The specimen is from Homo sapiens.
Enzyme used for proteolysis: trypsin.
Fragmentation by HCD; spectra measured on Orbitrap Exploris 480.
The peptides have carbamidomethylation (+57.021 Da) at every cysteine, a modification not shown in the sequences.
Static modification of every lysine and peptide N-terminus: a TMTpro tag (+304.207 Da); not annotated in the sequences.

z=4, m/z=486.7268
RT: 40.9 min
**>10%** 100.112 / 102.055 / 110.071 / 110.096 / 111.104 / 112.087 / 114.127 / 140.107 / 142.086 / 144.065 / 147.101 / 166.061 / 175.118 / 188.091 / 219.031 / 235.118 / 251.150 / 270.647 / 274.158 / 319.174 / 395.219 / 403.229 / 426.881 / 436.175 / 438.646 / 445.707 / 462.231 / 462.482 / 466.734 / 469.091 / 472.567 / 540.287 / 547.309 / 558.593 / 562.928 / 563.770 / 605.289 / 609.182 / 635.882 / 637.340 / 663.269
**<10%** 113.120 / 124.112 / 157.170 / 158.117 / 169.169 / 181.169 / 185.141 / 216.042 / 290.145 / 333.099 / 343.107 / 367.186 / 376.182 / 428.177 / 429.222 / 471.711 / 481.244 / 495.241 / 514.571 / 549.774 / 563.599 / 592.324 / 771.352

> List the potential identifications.
  Y[Phospho]DARVHT[Phospho]PHLDR | 99%

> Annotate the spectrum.
110.071 = imm H | 112.087 = imm R-NH3 | 175.118 = y1 | 216.042 = imm Y(ph) | 235.118 = internal PH | 251.150 = internal HL | 270.647 = y4^2 | 290.145 = y2 | 319.174 = y5^2 | 376.182 = b6^3 | 403.229 = y3 | 429.222 = y7-H3PO4^2 | 445.707 = b4^2 | 462.231 = prec-H3PO4^4 | 462.482 = prec-H3PO4^4 M+1 | 495.241 = b5^2 | 540.287 = y4 | 563.770 = b6^2 | 592.324 = y10-H3PO4^2 | 605.289 = b7-H3PO4^2 | 637.340 = y5 | 663.269 = b2

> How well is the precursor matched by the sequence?
Against the calculated m/z of 486.7267, the error is +0.2 ppm.

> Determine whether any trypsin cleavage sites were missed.
1 left uncut: after R4.

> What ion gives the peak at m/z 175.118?
Ion y1 is the peak at m/z 175.118: the last residue (R), charge 1+.

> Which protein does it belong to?
Hepatocyte growth factor receptor (MET, P08581), residues 971 to 982.